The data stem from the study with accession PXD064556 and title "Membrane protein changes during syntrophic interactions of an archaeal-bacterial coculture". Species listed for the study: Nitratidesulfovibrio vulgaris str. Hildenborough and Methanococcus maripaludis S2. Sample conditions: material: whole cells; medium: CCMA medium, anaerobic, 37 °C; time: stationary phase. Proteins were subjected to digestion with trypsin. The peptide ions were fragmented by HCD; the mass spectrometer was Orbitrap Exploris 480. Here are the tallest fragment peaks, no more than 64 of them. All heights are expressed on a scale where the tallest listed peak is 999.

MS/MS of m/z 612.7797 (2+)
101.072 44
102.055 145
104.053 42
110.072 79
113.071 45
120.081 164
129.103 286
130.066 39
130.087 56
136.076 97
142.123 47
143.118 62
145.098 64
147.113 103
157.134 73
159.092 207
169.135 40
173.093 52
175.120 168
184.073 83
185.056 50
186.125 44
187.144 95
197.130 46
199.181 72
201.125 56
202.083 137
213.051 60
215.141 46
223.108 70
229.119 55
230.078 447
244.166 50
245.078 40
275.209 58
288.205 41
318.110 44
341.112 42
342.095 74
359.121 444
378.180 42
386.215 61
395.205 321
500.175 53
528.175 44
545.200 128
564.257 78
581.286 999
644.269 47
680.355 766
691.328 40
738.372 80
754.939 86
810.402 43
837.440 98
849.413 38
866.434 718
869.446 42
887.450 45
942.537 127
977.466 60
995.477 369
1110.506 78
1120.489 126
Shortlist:
1. NDEWVWGYR (confident, 99%)
Molecular formula: C57H73N15O16 | Calculated monoisotopic mass: 1223.5360 Da | Precursor error: +7.2 ppm | Matched intensity: 66% | Backbone bonds with an ion: 7 of 8 | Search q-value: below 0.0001 | Protein: CDP-glucose-4,6-dehydratase, putative (DVU_0073, Q72FZ0) | Residues: 137-145 | Species: Nitratidesulfovibrio vulgaris
Marked peaks:
101.072 44 ?
102.055 145 imm(E)
104.053 42 ?
110.072 79 ?
113.071 45 ?
120.081 164 ?
129.103 286 ?
130.066 39 ?
130.087 56 ?
136.076 97 imm(Y)
142.123 47 ?
143.118 62 ?
145.098 64 ?
147.113 103 ?
157.134 73 ?
159.092 207 imm(W)
169.135 40 ?
173.093 52 ?
175.120 168 y1
184.073 83 ?
185.056 50 ?
186.125 44 ?
187.144 95 ?
197.130 46 ?
199.181 72 ?
201.125 56 ?
202.083 137 a2
213.051 60 b2-NH3
215.141 46 ?
223.108 70 ?
229.119 55 ?
230.078 447 b2
244.166 50 ?
245.078 40 internal-DE
275.209 58 ?
288.205 41 ?
318.110 44 ?
341.112 42 b3-H2O
342.095 74 b3-NH3
359.121 444 b3
378.180 42 y3-NH3
386.215 61 ?
395.205 321 y3
500.175 53 ?
528.175 44 b4-NH3
545.200 128 b4
564.257 78 y4-NH3
581.286 999 y4
644.269 47 b5
680.355 766 y5
691.328 40 ?
738.372 80 ?
754.939 86 ?
810.402 43 ?
837.440 98 ?
849.413 38 y6-NH3
866.434 718 y6
869.446 42 ?
887.450 45 ?
942.537 127 ?
977.466 60 y7-H2O
995.477 369 y7
1110.506 78 y8
1120.489 126 ?